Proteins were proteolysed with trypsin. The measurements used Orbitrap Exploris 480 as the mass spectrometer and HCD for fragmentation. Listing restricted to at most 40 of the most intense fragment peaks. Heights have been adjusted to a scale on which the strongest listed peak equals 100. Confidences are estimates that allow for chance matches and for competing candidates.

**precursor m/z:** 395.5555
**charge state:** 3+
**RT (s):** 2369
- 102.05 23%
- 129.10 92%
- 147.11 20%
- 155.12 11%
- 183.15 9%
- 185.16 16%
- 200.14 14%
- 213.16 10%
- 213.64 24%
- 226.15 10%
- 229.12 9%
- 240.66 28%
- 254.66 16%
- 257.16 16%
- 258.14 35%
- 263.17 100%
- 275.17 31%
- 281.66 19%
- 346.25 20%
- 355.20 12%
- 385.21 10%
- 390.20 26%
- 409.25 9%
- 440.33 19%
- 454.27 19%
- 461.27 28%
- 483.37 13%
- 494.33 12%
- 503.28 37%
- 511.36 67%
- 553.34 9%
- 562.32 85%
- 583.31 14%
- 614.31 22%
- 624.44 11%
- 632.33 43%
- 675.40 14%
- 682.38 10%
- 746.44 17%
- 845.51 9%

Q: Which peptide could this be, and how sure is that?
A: PKEVVELDQK - 0.99

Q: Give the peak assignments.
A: y_1+ 147.11 | y_2+ 275.17 | y_3+ 390.20 | y_4+ 503.28 | y_5+ 632.33 | b_2+ 226.15 | b_3+ 355.20 | b_4+ 454.27 | b_5+ 553.34 | b_6+ 682.38 | y_1-H2O+ 129.10 | y_2-H2O+ 257.16 | y_2-NH3+ 258.14 | y_5-H2O+ 614.31 | imm. E 102.05